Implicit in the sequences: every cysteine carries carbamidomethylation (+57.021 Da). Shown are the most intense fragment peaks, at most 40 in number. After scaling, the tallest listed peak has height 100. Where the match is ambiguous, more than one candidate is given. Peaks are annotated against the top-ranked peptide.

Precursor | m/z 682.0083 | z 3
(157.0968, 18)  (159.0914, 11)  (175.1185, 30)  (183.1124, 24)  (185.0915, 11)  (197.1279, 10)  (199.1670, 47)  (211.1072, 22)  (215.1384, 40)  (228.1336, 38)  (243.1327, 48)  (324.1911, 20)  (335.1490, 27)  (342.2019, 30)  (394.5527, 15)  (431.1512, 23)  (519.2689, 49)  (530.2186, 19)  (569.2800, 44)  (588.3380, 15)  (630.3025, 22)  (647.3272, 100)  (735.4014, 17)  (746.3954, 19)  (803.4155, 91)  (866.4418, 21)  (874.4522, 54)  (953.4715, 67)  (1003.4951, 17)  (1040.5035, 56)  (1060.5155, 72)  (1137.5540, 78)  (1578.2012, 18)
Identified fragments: 157.0968 -> internal-GV; 175.1185 -> y(1); 215.1384 -> a(2); 228.1336 -> internal-VQ; 243.1327 -> b(2); 324.1911 -> b(3)-H2O; 335.1490 -> y(2); 342.2019 -> b(3); 431.1512 -> internal-SNND; 519.2689 -> y(4); 630.3025 -> y(5)-NH3; 647.3272 -> y(5); 746.3954 -> y(6); 803.4155 -> y(7); 874.4522 -> y(8); 1003.4951 -> y(9); 1060.5155 -> y(10)
Candidate sequences: {"ELVVSNNDIGEAGVQALCR": "almost certain"}
Modified residues: only the fixed ones; Precursor mass error: -1.2 ppm; Explained intensity: 59%; Bonds covered: 11 of 18; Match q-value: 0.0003; Protein's organism: Bos taurus

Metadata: Taxon: Bos taurus. Cells incubated 12 h in RPMI with 20% EV-depleted FCS; EV isolated from supernatant by ultracentrifugation, trypsin-digested; nanoLC-MS/MS on Q Exactive HF with Ultimate 3000; label-free quantification in Progenesis QI, Mascot search. The sample: strain: TBL20 (BL20 infected with Theileria annulata Hissar); material: extracellular vesicles from culture supernatant; treatment: Theileria annulata infection; time: 12 hours conditioning; medium: RPMI with 20% EV-depleted fetal calf serum; extract: ultracentrifugation EV pellet, tryptic digest. Digestion of the proteins employed trypsin.